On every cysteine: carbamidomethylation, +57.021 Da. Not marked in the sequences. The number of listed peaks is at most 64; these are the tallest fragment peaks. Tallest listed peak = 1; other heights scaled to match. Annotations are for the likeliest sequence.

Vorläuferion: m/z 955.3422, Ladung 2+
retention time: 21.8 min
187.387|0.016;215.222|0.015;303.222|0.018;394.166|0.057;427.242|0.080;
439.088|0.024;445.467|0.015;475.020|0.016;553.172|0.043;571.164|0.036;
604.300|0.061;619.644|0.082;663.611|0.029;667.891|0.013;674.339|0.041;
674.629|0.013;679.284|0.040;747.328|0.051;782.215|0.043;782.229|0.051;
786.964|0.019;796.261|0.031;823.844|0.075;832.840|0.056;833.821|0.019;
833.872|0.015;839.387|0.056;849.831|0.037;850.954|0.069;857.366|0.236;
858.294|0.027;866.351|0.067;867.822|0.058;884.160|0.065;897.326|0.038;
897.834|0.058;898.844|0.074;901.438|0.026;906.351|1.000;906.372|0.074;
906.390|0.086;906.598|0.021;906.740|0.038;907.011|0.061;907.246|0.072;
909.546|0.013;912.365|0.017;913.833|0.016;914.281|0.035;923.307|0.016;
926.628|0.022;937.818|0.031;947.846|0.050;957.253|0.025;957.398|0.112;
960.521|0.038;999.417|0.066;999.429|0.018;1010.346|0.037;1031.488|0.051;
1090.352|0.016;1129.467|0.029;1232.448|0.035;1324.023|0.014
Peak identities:
604.300 → y5
999.417 → y8 +VES[Phospho]
439.088 → b3 +[Acetyl]-S[Phospho]DN
782.229 → b6 +DDI
1010.346 → b8 +EV
901.438 → y8-H3PO4
571.164 → b5-H3PO4
912.365 → b8-H3PO4
906.351 → p-H3PO4²⁺
Candidate peptides: {"[Acetyl]-S[Phospho]DNDDIEVES[Phospho]DADKR": "90%"}
Chemical formula: C68H110N20O40P2; Monoisotopic mass: 1908.6663 Da; Precursor mass error: +1.8 ppm; Intensity explained: 35%; Bonds covered: 5 of 14; From protein: Isoform 2 of Protein max (MAX, P61244-2); Protein positions: 2-16

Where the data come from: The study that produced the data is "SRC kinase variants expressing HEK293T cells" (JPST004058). Species of origin: Homo sapiens. The sample: strain: HEK293T; material: cell lysate; extract: TiO2 phosphopeptide enrichment; genotype: GFP only (control). Digestion protease: trypsin.